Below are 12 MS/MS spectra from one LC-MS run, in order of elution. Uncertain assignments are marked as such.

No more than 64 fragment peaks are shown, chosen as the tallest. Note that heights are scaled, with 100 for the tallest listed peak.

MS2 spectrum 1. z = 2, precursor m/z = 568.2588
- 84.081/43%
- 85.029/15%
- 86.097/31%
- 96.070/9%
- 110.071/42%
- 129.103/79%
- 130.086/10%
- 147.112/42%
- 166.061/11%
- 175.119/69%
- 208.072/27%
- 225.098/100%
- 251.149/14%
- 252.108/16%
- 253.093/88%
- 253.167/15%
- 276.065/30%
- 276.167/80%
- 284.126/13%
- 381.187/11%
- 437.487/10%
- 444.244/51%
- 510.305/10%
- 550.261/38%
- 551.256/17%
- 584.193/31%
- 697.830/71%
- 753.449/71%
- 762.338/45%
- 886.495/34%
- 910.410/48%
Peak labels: {"y1 +K": 147.11, "y5": 551.26, "y8 +PDF": 910.41, "b2 +SH": 225.10, "y1-H2O": 129.10, "y1-NH3": 130.09, "K-NH3 immonium": 84.08, "H immonium": 110.07}
Peptide: SHPDFSDTTK as its M+1 isotope [more likely than not, 70%]

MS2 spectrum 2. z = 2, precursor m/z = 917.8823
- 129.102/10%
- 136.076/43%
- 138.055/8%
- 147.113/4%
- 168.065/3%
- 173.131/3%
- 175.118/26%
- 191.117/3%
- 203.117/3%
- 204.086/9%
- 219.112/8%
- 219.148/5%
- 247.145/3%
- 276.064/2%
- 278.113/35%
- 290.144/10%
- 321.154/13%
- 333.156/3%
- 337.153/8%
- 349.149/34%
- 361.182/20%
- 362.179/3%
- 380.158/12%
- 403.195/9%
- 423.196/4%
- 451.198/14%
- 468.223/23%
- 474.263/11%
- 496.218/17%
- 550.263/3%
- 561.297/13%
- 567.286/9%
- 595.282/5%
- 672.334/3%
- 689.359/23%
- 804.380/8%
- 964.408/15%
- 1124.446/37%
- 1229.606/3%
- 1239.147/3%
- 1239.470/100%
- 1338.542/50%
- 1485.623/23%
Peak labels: {"y1 +R": 175.12, "y2 +D": 290.14, "y3 +A": 361.18, "y4 +I": 474.26, "y5 +S": 561.30, "y6 +Q": 689.36, "y7 +D": 804.38, "y8 +C(cam)": 964.41, "y9 +C(cam)": 1124.45, "y10 +D": 1239.47, "y11 +V": 1338.54, "y12 +F": 1485.62, "b3 +GGY": 278.11, "b4 +A": 349.15, "b5 +F": 496.22, "b6 +V": 595.28, "y6-NH3": 672.33, "a4": 321.15, "a5": 468.22, "int AF-CO": 191.12, "int AF": 219.11, "int FV-CO": 219.15, "int FV": 247.15, "int DC(cam)": 276.06, "Y immonium": 136.08}
Peptide: GGYAFVDC(cam)C(cam)DQSIADR as its M+1 isotope [almost certain, 99%]

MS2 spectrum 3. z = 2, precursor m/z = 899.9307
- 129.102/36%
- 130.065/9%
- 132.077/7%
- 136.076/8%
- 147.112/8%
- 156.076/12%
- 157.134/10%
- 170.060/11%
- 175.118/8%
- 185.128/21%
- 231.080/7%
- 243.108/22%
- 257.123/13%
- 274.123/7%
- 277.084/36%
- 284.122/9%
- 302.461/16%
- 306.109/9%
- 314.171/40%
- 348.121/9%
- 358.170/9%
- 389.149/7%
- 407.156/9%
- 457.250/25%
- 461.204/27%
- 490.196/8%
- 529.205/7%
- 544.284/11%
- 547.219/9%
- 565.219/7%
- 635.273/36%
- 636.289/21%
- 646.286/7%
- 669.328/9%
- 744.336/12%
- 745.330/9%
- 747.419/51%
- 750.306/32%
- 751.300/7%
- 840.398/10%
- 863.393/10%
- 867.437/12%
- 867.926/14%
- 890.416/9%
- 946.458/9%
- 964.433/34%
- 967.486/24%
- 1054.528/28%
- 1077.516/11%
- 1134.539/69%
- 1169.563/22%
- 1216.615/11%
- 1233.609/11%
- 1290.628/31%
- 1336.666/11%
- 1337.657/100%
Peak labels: {"y1 +H": 156.08, "y2 +T": 257.12, "y3 +T": 358.17, "y6 +GGY": 635.27, "y7 +D": 750.31, "y8 +I": 863.39, "y9 +T": 964.43, "y10 +L": 1077.52, "y11 +G": 1134.54, "y12 +V": 1233.61, "y13 +G": 1290.63, "b3 +SAM(ox)": 306.11, "b4 +T": 407.16, "b6 +TG": 565.22, "b4-H2O": 389.15, "b5-H2O": 490.20, "b6-H2O": 547.22, "b7-H2O": 646.29, "parent-H2O++": 890.42, "Y immonium": 136.08}
Peptide: SAM(ox)TTGVGLTIDGGYTTH as its M+1 isotope [highly likely, 90%]
Protein's organism: Nasonia vitripennis

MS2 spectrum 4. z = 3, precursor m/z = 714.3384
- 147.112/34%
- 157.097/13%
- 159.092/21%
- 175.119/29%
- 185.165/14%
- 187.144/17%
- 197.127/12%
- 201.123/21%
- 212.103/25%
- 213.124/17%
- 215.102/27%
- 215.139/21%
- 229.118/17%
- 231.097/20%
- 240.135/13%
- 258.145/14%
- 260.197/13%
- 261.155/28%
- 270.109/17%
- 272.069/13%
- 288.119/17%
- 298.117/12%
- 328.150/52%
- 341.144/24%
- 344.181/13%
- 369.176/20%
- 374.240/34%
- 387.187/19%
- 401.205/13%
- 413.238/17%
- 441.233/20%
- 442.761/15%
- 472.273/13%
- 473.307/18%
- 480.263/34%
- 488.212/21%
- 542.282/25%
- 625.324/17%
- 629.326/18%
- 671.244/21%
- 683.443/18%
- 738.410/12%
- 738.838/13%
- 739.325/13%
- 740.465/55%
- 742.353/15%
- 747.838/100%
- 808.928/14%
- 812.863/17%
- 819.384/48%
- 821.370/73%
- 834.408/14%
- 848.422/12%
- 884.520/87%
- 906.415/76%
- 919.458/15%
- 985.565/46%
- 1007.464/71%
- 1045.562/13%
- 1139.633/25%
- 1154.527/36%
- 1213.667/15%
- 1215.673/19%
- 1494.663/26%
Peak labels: {"y1 +R": 175.12, "y4 +PAH": 480.26, "y8": 819.38, "y9 +S": 906.42, "y10 +T": 1007.46, "y11 +F": 1154.53, "y14 +PNE": 1494.66, "y14++": 747.84, "y15++ +F": 821.37, "b2 +VG": 157.10, "b3 +T": 258.15, "b4 +E": 387.19, "y14-H2O++": 738.84, "y14-NH3++": 739.33, "y15-NH3++": 812.86, "b3-H2O": 240.14, "b4-H2O": 369.18, "b6-H2O": 629.33, "int GTE-H2O": 270.11, "int GTE": 288.12, "int PNE": 341.14, "int TEI": 344.18, "int GTEI": 401.21, "int FPNE": 488.21}
Peptide: VGTEIFPNEFTSGN(-nh3)GQPAHR [about even, 45%] or VGTEIFPNEFTSGNGQ(-nh3)PAHR [less likely, 25%]
The site of the modification is ambiguous.

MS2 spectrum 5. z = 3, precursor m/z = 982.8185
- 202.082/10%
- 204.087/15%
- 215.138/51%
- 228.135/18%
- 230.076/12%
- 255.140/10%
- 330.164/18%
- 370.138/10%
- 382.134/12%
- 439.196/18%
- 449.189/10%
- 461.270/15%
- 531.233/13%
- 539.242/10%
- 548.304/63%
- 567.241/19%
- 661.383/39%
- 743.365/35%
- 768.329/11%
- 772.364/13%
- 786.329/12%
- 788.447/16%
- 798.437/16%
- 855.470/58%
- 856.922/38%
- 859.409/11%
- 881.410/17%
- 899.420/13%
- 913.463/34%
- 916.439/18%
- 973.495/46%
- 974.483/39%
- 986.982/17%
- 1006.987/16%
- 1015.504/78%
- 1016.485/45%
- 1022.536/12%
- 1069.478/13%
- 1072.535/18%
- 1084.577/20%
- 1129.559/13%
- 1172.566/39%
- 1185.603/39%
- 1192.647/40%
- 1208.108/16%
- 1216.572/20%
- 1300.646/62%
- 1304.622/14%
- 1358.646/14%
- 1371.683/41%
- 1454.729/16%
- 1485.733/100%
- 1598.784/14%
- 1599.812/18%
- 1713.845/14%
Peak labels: {"y4": 461.27, "y5 +S": 548.30, "y6 +I": 661.38, "y7 +H": 798.44, "y8 +G": 855.47, "y10 +TQ": 1084.58, "y11 +T": 1185.60, "y12 +D": 1300.65, "y13 +A": 1371.68, "y14 +N": 1485.73, "y14++": 743.37, "y15 +I": 1598.78, "y16++ +N": 856.92, "y17++ +L": 913.46, "y18++ +M(ox)": 986.98, "y19++ +G": 1015.50, "y22++ +SNL": 1172.57, "y23++ +A": 1208.11, "b2 +TL": 215.14, "b3 +D": 330.16, "b5 +NS": 531.23, "b9": 916.44, "y19-NH3++": 1006.99, "b8-NH3": 786.33, "b9-NH3": 899.42, "b12-NH3": 1216.57, "int NS": 202.08, "int NL": 228.14, "int DN": 230.08}
Peptide: TLDNSASNLGM(ox)LNINADTTQGHISSNLK as its M+1 isotope [almost certain, 98%]
Protein's organism: Nasonia vitripennis

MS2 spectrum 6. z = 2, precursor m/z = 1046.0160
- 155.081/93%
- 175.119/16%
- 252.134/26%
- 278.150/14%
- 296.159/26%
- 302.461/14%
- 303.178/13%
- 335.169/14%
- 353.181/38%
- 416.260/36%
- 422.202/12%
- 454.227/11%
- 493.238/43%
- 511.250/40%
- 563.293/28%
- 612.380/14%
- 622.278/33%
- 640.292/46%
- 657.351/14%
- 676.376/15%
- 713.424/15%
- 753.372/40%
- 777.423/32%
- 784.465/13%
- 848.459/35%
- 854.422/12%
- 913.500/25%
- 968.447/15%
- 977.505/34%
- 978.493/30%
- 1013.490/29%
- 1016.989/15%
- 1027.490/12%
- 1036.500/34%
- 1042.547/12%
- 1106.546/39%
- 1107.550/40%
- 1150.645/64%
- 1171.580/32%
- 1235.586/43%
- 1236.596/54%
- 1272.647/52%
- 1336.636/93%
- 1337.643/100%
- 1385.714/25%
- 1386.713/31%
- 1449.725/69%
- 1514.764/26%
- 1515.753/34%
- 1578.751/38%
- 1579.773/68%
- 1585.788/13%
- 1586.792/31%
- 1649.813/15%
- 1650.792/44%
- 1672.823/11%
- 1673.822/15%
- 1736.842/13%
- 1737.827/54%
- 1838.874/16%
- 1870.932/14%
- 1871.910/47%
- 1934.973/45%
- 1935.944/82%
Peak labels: {"y1 +R": 175.12, "y2 +Q": 303.18, "y3 +L": 416.26, "y4 +M(ox)": 563.29, "y5 +L": 676.38, "y6 +T": 777.42, "y7 +A": 848.46, "y8 +E": 977.51, "y9 +E": 1106.55, "y10 +E": 1235.59, "y11 +T": 1336.64, "y12 +L": 1449.73, "y13 +E": 1578.75, "y14 +A": 1649.81, "y15 +S": 1736.84, "b2 +GP": 155.08, "b3 +P": 252.13, "b4 +T": 353.18, "b6 +SA": 511.25, "b7 +E": 640.29, "b8 +L": 753.37, "b9 +T": 854.42, "y5-CH4SO": 612.38, "y6-CH4SO": 713.42, "y7-CH4SO": 784.47, "y9-CH4SO": 1042.55, "y11-CH4SO": 1272.65, "y12-CH4SO": 1385.71, "y13-CH4SO": 1514.76, "y15-CH4SO": 1672.82, "y17-CH4SO": 1870.93, "b4-H2O": 335.17, "b5-H2O": 422.20, "b6-H2O": 493.24, "b7-H2O": 622.28, "parent-NH3++": 1036.50, "int PPT-H2O": 278.15, "int PPT": 296.16, "int PPTSA": 454.23, "y9 iso1": 1107.55, "y10 iso1": 1236.60, "y11 iso1": 1337.64, "y12-CH4SO iso1": 1386.71, "y15-CH4SO iso1": 1673.82}
Peptide: GPPTSAELTEEEATLM(ox)LQR as its M+2 isotope [almost certain, 99%]

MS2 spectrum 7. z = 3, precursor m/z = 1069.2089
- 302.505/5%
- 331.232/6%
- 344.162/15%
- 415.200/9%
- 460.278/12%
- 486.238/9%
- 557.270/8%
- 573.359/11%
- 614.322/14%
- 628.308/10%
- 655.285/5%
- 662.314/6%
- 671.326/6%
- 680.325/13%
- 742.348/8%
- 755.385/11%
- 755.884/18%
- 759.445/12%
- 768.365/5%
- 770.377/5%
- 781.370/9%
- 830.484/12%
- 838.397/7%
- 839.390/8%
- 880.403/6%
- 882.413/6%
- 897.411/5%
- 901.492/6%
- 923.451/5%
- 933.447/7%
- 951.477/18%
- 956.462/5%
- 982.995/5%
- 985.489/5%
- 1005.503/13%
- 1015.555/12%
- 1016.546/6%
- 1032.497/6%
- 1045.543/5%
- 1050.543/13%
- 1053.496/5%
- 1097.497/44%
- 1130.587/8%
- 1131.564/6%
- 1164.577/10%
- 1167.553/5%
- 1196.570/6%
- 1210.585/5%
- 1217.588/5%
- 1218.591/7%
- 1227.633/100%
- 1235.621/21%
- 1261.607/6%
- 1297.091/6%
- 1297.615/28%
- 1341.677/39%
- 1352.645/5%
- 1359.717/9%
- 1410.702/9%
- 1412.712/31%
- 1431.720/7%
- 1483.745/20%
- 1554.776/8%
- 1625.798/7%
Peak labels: {"y3 +LAK": 331.23, "y4 +E": 460.28, "y5 +I": 573.36, "y6 +W": 759.45, "y7 +A": 830.48, "y9 +NA": 1015.56, "y10 +D": 1130.59, "y11 +P": 1227.63, "y11++": 614.32, "y12 +N": 1341.68, "y13 +A": 1412.71, "y14 +A": 1483.75, "y15 +A": 1554.78, "y16 +A": 1625.80, "b6": 680.33, "b7 +T": 781.37, "b8 +G": 838.40, "b9 +I": 951.48, "b10 +V": 1050.54, "b11 +N": 1164.58, "b12 +A": 1235.62, "b14 +PV": 1431.72, "b6-H2O": 662.31, "b12-NH3": 1218.59, "b19-NH3++": 923.45, "int PVM(ox)": 344.16, "int APVM(ox)": 415.20, "int PVM(ox)AA": 486.24, "int PVM(ox)AAA": 557.27, "int PDNAAW": 655.29}
Peptide: SDKYSVTGIVNAPVM(ox)AAAANPDNAAWIELAK as its M+2 isotope [almost certain, 98%]
Protein's organism: Nasonia vitripennis

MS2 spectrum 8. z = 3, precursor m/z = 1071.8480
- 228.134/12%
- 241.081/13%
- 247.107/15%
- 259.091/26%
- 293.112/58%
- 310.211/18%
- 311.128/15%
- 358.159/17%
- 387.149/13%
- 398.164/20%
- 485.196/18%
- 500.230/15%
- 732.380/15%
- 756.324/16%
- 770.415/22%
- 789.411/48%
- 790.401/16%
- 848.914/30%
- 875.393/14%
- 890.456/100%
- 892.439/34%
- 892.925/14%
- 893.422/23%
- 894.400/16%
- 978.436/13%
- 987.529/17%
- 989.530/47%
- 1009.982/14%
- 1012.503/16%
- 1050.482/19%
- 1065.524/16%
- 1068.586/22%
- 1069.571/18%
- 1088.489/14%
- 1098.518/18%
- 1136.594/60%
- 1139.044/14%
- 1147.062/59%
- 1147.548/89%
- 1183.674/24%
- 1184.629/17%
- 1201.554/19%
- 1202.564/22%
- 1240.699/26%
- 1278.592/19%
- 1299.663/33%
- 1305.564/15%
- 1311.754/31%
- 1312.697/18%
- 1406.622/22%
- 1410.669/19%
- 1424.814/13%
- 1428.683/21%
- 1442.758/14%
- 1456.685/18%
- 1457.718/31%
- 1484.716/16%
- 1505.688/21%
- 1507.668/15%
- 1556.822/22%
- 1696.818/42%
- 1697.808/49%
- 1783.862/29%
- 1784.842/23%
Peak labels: {"y7": 732.38, "y8 +G": 789.41, "y9 +T": 890.46, "y10 +V": 989.53, "y11 +F": 1136.59, "y12 +Y": 1299.66, "y14 +GQ": 1484.72, "y16 +PD": 1696.82, "y16++": 848.91, "y17 +S": 1783.86, "y17++": 892.44, "b3 +EVE": 358.16, "b12": 1088.49, "b13 +I": 1201.55, "y13-NH3": 1410.67, "b9-H2O": 756.32, "parent-H2O+++": 1065.52, "int PDGQ": 398.16, "b13 iso1": 1202.56, "y16 iso1": 1697.81}
Peptide: EVEGSGSGALNSIN(deam)ISPDGQYFVTGGNDSIVK as its M+1 isotope [about even, 40%] or EVEGSGSGALNSINISPDGQYFVTGGNDSIVK as its M+2 isotope [about even, 40%] or EVEGSGSGALN(deam)SINISPDGQYFVTGGNDSIVK as its M+1 isotope [less likely, 10%]
A deamidated peptide is hard to tell from a heavier isotope of the unmodified one.
Protein's organism: Nasonia vitripennis

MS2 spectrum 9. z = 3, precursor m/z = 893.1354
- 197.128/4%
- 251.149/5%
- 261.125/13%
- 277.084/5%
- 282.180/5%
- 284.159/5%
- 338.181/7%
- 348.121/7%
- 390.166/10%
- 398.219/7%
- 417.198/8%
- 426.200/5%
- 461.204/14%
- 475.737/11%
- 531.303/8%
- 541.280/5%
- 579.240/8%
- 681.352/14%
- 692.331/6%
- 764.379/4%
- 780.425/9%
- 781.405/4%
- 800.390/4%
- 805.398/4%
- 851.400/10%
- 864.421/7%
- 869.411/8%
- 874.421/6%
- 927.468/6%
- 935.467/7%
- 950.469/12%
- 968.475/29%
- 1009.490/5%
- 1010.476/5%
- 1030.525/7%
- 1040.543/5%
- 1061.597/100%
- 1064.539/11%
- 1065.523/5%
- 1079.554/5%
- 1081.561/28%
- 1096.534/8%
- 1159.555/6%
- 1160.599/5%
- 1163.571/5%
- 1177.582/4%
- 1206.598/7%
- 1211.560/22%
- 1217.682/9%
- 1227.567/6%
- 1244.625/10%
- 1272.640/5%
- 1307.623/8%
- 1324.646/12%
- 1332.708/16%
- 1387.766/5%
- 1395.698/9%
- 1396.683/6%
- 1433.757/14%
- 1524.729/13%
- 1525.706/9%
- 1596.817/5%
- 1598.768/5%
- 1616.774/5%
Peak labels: {"y2 +YR": 338.18, "y5 +TLE": 681.35, "y6 +V": 780.43, "y9 +PAL": 1061.60, "y9++": 531.30, "y11 +GV": 1217.68, "y12 +N(deam)": 1332.71, "y13 +T": 1433.76, "y14 +Y": 1596.82, "b8": 869.41, "b9 +V": 968.48, "b10 +L": 1081.56, "b10++": 541.28, "b11 +Y": 1244.63, "b15": 1616.77, "b8-H2O": 851.40, "b8-H2O++": 426.20, "b9-H2O": 950.47, "b9-H2O++": 475.74, "b10-NH3": 1064.54, "b15-H2O": 1598.77, "b15-NH3++": 800.39, "b20-H2O++": 1040.54, "int VP": 197.13, "int PAL": 282.18}
Peptide: HTQSINTSVLYTN(deam)GVPALVTLEYR [highly likely, 90%]
Protein's organism: Nasonia vitripennis

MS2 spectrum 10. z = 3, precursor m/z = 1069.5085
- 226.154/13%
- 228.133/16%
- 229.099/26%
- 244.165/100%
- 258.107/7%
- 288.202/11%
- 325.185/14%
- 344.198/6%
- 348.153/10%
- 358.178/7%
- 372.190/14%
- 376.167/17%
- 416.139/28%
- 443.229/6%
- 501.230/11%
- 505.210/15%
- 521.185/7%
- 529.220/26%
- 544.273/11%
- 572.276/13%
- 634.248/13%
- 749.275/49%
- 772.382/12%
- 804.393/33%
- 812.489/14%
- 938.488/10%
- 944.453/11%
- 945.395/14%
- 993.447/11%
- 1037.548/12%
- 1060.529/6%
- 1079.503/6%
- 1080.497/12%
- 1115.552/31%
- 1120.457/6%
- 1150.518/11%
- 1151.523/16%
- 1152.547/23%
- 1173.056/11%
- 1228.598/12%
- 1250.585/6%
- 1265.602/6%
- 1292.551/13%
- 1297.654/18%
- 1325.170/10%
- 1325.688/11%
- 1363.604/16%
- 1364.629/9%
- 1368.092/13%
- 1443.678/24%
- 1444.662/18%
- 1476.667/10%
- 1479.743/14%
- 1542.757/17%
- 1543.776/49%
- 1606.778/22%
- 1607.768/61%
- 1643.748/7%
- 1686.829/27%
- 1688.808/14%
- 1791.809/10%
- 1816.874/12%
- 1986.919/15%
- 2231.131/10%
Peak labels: {"y2 +PK": 244.17, "y8": 772.38, "y12": 1363.60, "y15 +PII": 1686.83, "y20++": 1115.55, "y21++ +D": 1173.06, "b2 +NI": 228.13, "b3 +P": 325.19, "y2-H2O": 226.15, "int AEG": 258.11, "int PVF": 344.20, "int FAE": 348.15, "int PMF": 376.17, "int PMFE": 505.21, "int FEED": 521.19, "int PVFAE": 544.27, "int PMFEE": 634.25, "int PMFEED": 749.28}
Peptide: NIPMFEEDPVFAEPIIFC(cam)HFAEGVGDPK as its M+1 isotope [highly likely, 90%]
Protein's organism: Nasonia vitripennis

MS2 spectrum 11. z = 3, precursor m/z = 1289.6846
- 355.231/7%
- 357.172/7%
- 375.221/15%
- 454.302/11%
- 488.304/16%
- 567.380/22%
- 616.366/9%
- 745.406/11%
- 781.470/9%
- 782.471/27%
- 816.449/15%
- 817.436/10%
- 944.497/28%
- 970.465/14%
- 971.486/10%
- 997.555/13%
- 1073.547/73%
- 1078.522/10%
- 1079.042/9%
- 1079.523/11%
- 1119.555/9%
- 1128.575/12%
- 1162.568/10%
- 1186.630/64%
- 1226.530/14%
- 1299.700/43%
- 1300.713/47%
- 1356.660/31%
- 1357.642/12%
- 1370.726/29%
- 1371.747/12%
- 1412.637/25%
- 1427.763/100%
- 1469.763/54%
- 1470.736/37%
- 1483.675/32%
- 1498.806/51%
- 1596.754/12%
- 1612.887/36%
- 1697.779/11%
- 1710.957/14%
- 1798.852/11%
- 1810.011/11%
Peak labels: {"y3 +LDK": 375.22, "y4 +L": 488.30, "y5 +Q": 616.37, "y6 +E": 745.41, "y7 +A": 816.45, "y8 +Q": 944.50, "y9 +E": 1073.55, "y10 +L": 1186.63, "y11 +L": 1299.70, "y12 +A": 1370.73, "y13 +G": 1427.76, "y14 +A": 1498.81, "y16 +VL": 1710.96, "y17 +V": 1810.01, "b4": 454.30, "b5 +L": 567.38, "b7 +SQ": 782.47, "b9 +SQ": 997.56, "b12 +DDE": 1356.66, "b13 +I": 1469.76, "int QLL": 355.23, "y11 iso1": 1300.71}
Peptide: LLVQLSQSQDDEIGDGTTGVVVLAGALLEQAEQLLDK as its M+1 isotope [almost certain, 98%]
Protein's organism: Nasonia vitripennis

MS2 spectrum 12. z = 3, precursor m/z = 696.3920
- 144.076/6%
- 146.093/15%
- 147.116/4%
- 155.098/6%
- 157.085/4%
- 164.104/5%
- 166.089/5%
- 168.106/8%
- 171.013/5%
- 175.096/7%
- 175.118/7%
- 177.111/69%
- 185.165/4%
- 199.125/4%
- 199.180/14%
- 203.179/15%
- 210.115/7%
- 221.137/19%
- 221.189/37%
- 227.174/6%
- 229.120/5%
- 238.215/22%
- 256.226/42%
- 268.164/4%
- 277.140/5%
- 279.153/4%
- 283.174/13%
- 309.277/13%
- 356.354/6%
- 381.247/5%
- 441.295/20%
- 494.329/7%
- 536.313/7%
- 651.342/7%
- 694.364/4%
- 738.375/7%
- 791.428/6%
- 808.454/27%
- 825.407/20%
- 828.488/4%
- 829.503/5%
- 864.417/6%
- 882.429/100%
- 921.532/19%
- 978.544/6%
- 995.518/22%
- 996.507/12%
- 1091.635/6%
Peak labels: {"y1 +R": 175.12, "y4 +TIF": 536.31, "y5 +D": 651.34, "y6 +S": 738.38, "y7 +S": 825.41, "y8 +G": 882.43, "y9 +I": 995.52, "b3 +GLP": 268.16, "b4 +L": 381.25, "b5 +L": 494.33, "b10": 978.54, "b11 +L": 1091.64, "y8-H2O": 864.42}
Peptide: GLPLLGNALELIGSSDTIFR as its M+1 isotope [almost certain, 99%]
Protein's organism: Nasonia vitripennis

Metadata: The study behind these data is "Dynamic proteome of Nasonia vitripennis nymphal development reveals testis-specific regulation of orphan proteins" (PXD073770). Species sampled: Nasonia vitripennis. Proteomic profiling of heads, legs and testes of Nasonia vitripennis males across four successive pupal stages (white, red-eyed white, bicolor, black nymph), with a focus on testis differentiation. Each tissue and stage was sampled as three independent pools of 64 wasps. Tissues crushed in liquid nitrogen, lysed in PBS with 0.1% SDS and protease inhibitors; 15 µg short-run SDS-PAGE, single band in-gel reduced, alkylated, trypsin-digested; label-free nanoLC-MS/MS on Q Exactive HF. Proteins were subjected to digestion with trypsin. The instrument in this experiment was Q Exactive HF.